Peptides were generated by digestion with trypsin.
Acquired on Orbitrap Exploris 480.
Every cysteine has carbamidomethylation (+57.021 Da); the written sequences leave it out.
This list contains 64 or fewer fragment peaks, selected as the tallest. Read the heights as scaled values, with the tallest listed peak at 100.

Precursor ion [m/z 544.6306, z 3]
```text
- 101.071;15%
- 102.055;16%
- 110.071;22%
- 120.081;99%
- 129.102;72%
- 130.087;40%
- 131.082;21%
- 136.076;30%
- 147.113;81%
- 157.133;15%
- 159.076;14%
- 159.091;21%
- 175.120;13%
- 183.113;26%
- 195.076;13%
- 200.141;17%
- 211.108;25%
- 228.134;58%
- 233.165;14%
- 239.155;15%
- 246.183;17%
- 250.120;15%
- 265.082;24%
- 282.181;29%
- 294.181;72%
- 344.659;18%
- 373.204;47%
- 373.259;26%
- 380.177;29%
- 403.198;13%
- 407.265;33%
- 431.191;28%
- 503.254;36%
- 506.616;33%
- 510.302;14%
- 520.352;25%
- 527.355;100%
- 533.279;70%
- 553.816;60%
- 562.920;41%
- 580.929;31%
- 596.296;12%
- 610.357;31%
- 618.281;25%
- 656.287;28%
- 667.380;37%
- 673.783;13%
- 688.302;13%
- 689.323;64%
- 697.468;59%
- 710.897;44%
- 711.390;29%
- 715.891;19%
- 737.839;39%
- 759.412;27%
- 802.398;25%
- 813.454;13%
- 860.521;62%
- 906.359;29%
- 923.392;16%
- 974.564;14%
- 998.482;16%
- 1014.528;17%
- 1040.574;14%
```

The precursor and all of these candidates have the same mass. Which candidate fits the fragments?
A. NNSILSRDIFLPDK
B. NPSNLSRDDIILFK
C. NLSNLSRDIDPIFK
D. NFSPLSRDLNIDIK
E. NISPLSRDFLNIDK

Option B, NPSNLSRDDIILFK.

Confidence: confident, 99%
Assignments: 120.081 = immonium F, 129.102 = y1-H2O+, 130.087 = y1-NH3+, 147.113 = y1+, 195.076 = b2-NH3+, 294.181 = y2+, 407.265 = y3+, 506.616 = y13+++, 510.302 = y8++, 520.352 = y4+, 553.816 = y9++, 610.357 = y10++, 667.380 = y11++, 710.897 = y12++, 759.412 = y13++